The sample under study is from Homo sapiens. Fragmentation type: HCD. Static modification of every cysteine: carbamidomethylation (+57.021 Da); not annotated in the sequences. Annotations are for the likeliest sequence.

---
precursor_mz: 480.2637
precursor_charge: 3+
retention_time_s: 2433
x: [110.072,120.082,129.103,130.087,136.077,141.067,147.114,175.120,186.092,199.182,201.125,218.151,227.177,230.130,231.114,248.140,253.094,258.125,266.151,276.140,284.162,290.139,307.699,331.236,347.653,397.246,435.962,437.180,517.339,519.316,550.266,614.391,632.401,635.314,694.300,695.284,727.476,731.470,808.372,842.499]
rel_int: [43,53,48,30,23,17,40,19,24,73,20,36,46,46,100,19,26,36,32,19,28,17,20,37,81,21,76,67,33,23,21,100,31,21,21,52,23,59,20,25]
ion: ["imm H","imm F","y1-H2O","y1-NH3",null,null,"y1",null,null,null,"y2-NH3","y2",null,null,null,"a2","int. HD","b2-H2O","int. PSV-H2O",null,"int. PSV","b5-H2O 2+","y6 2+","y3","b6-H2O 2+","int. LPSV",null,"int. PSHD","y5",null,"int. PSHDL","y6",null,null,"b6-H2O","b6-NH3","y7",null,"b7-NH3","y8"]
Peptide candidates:
* QFPSHDLPSVLAK (0.99)
Mods: none
Precursor error: +5.3 ppm
Matched intensity: 62%
Bonds covered: 7 of 12
From protein: GATOR1 complex protein NPRL3 (NPRL3, Q12980)
Position in protein: 355-367
Taxon: Homo sapiens
Neutral mass: 1437.769 Da
Residues whose order the peaks leave open: Q1-H5, S9-V10